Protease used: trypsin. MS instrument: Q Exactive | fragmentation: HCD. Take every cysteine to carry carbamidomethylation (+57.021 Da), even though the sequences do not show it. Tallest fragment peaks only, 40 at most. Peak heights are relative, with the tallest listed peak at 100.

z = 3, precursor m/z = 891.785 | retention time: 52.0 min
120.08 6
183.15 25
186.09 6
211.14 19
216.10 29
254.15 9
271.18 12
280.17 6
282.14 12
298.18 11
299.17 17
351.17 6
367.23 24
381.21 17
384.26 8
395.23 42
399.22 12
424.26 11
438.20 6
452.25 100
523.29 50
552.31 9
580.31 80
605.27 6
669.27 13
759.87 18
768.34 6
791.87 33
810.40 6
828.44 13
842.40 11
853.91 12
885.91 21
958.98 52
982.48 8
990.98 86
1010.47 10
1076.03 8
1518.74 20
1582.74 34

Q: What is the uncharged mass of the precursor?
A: (m/z − 1.00728) × 3 = 2672.333 Da.

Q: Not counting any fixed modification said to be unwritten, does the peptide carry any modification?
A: Yes, specifically cyclisation to pyroglutamate on the N-terminus and oxidation on M25.

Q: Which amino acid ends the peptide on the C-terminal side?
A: Residue: lysine (K).

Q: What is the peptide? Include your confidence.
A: {"[Gln->pyro-Glu]-QAVLGAGLPISTPCTTINKVCASGM[Oxidation]K": "confident, 99%"}

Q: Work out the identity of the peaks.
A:
351.17 → y3+
438.20 → y4+
669.27 → y6+
768.34 → y7+
1010.47 → y9+
1582.74 → y14+
791.87 → y14++
842.40 → y15++
885.91 → y16++
990.98 → y18++
1076.03 → y20++
282.14 → b3+
395.23 → b4+
452.25 → b5+
523.29 → b6+
580.31 → b7+
605.27 → y6-CH4SO+
1518.74 → y14-CH4SO+
759.87 → y14-CH4SO++
810.40 → y15-CH4SO++
853.91 → y16-CH4SO++
958.98 → y18-CH4SO++
982.48 → y18-NH3++
254.15 → a3+
367.23 → a4+
424.26 → a5+
552.31 → a7+
183.15 → internal-LP-CO
186.09 → internal-GAG
211.14 → internal-LP
216.10 → internal-ASG
280.17 → internal-PIS-H2O
298.18 → internal-PIS
299.17 → internal-LGAG
399.22 → internal-PIST

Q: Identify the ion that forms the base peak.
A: Ion b5+ is the peak at m/z 452.25: the first 5 residues (QAVLG), charge 1+.

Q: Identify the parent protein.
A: Acetyl-CoA acetyltransferase, mitochondrial (ACAT1, P24752), residues 106 to 131.